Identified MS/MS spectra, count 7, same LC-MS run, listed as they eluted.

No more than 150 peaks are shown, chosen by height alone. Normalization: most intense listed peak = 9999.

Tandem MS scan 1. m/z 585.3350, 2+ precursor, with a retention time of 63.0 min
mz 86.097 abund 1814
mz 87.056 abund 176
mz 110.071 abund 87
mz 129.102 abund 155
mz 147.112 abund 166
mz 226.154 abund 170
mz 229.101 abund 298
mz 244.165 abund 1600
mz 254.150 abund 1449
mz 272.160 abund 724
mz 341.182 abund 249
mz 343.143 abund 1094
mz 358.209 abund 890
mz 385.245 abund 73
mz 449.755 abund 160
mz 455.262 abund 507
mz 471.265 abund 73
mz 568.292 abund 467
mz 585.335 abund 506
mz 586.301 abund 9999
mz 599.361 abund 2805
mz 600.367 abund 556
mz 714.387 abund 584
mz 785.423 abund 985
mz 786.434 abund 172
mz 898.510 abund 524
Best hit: ASILADPAGARK (probable, 90%)
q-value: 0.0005; Protein match: Fumarate hydratase class I (PP_0897, Q88PF3)
Identified fragments: immonium L/I = 86.097, y1-H2O = 129.102, y1 = 147.112, a3 = 244.165, b3-H2O = 254.150, b3 = 272.160, b4 = 385.245, y9^2 = 449.755, p^2 = 585.335, y6 = 599.361, y6 isotope = 600.367, y7 = 714.387, y8 = 785.423, y9 = 898.510

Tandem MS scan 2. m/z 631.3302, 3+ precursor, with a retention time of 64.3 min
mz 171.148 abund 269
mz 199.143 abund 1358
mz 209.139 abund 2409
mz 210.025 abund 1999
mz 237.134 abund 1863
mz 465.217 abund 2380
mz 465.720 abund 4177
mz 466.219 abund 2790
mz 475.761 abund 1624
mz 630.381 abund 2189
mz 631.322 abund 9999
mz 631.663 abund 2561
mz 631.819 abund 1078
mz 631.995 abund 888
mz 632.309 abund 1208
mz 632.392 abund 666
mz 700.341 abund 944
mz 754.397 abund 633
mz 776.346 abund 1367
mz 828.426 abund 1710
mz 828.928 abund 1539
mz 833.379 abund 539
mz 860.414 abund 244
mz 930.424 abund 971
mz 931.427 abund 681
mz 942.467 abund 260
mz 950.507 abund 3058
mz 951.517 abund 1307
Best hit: HVGGTTFLEPVGHRQEK (probable, 90%)
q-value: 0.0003; Protein match: Formate-dependent phosphoribosylglycinamide formyltransferase (purT, Q88MW1)
Identified fragments: a2 = 209.139, b2 = 237.134, y8^2 = 475.761, b7 = 700.341, y6 = 754.397, y15^2 = 828.426, y15^2 isotope = 828.928, b9 = 942.467, y8 = 950.507, y8 isotope = 951.517

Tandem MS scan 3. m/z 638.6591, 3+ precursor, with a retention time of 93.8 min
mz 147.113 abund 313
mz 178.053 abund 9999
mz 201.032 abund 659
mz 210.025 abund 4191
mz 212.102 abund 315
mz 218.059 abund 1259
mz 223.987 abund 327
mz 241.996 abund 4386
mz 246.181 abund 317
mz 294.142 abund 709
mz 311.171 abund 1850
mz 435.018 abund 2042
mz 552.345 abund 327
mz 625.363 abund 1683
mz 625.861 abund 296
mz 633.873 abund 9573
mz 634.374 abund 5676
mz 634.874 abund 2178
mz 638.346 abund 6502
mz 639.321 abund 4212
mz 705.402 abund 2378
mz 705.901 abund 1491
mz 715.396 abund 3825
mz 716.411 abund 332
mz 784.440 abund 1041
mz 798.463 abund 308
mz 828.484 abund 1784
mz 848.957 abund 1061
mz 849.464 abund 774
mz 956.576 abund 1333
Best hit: GC(cam)ESAPVTADKPAQLIEK (probable, 90%)
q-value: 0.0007; Protein match: Transposase (PP_4091, Q88FK3)
Identified fragments: y1 = 147.113, b2 = 218.059, y13^2 = 705.402, y13^2 isotope = 705.901, y15^2 = 784.440, y7 = 798.463, y16^2 = 848.957, y16^2 isotope = 849.464

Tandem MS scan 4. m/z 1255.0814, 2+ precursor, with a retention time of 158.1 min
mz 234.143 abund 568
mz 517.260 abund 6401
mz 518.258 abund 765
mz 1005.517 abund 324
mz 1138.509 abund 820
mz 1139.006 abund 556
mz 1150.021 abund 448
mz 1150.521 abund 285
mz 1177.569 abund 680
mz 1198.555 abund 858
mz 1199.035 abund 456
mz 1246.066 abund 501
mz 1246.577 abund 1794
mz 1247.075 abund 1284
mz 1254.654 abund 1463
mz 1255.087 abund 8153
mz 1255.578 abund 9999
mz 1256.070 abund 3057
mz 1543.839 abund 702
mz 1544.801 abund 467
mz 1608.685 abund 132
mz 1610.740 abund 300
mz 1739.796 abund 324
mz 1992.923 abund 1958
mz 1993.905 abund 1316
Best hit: LPGSDNWETFNAGDKFNVPADSK (probable, 90%)
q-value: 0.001; Protein match: Pyrimidine/purine nucleoside phosphorylase (ppnP, Q88F51)
Identified fragments: y2 = 234.143, y5 = 517.260, y5 isotope = 518.258, y9 = 1005.517, b21^2 = 1138.509, b21^2 isotope = 1139.006, y21^2 = 1150.021, y21^2 isotope = 1150.521, y11 = 1177.569, y22^2 = 1198.555, p-H2O^2 = 1246.066, p-NH3^2 = 1246.577, p-NH3^2 isotope = 1247.075, y15 = 1610.740, y16 = 1739.796, b18 = 1992.923

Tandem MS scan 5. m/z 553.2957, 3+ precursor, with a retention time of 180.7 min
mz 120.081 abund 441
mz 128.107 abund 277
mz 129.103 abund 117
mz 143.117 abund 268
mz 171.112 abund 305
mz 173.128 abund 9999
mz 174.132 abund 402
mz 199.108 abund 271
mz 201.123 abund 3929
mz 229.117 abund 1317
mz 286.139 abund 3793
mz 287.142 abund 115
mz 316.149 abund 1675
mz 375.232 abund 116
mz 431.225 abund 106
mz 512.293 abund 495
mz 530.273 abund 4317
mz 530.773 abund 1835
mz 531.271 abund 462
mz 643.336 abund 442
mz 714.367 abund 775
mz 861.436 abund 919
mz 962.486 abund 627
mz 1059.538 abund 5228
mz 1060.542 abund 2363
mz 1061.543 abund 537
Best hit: TVDIGLPTFAMHSIR (confident, 99%)
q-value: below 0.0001; Protein match: Probable M18 family aminopeptidase 2 (apeB, Q88M44)
Identified fragments: immonium F = 120.081, internal IG-CO = 143.117, internal IG = 171.112, a2 = 173.128, a2 isotope = 174.132, internal PT = 199.108, b2 = 201.123, internal DI = 229.117, internal DIG = 286.139, internal DIG isotope = 287.142, b3 = 316.149, y3 = 375.232, y7^2 = 431.225, y4 = 512.293, y9^2 = 530.273, y9^2 isotope = 530.773, y9^2 2nd isotope = 531.271, y5 = 643.336, y6 = 714.367, y7 = 861.436, y8 = 962.486, y9 = 1059.538, y9 isotope = 1060.542, y9 2nd isotope = 1061.543

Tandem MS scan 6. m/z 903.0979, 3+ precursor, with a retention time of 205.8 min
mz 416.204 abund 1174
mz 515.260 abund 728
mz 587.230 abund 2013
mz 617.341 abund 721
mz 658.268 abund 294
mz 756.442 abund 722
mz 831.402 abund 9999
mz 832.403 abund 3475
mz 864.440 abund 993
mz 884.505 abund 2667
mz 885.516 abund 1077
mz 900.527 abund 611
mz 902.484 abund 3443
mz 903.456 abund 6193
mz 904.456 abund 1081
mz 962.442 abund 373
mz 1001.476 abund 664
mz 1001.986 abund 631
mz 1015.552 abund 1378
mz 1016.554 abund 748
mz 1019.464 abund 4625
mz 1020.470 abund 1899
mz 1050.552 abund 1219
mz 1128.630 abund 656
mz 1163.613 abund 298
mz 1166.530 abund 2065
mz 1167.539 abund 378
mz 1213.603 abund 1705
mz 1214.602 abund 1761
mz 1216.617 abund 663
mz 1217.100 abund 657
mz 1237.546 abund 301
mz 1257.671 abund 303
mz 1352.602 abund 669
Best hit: MLGKNVLQPMGWDAFGMPAENAAMK (probable, 90%)
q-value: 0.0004; Protein match: Leucine--tRNA ligase (leuS, Q88DN1)
Identified fragments: y8^2 = 416.204, internal PMGWD = 587.230, internal PMGWDA = 658.268, b7 = 756.442, y8 = 831.402, y8 isotope = 832.403, b8 = 884.505, b8 isotope = 885.516, y9 = 962.442, y10 = 1019.464, y10 isotope = 1020.470, y11 = 1166.530, y11 isotope = 1167.539, y13 = 1352.602

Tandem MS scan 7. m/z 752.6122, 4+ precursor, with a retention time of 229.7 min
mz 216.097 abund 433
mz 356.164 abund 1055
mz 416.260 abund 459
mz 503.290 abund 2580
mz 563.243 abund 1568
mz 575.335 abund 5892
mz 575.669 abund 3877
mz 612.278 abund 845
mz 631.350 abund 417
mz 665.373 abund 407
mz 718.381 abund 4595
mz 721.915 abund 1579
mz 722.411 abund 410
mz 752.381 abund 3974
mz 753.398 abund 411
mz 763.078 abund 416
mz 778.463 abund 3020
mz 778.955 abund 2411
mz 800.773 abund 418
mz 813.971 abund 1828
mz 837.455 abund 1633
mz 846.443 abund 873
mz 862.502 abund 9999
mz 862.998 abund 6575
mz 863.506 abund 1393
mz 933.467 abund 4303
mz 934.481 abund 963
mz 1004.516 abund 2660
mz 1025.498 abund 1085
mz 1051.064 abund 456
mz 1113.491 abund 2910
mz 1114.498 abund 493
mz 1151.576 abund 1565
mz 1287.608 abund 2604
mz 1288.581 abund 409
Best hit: AWAENNQLADLAALC(cam)SQFASQSQSGIAR (probable, 85%)
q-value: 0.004; Protein match: Bifunctional protein PutA (putA, Q88D80)
Identified fragments: y4 = 416.260, y5 = 503.290, y6 = 631.350, y7 = 718.381, y8 = 846.443, y9 = 933.467, y10 = 1004.516, b10 = 1113.491, b10 isotope = 1114.498, y11 = 1151.576

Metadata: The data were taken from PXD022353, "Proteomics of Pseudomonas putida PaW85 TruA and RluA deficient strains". The sample is from Pseudomonas putida KT2440. The sample: strain: PaW85 (KT2440 isogenic); material: whole cells; genotype: wild type; medium: M9 glucose + casamino acids; time: mid-log phase. Protein digestion was performed with trypsin. MS/MS acquired on LTQ Orbitrap XL.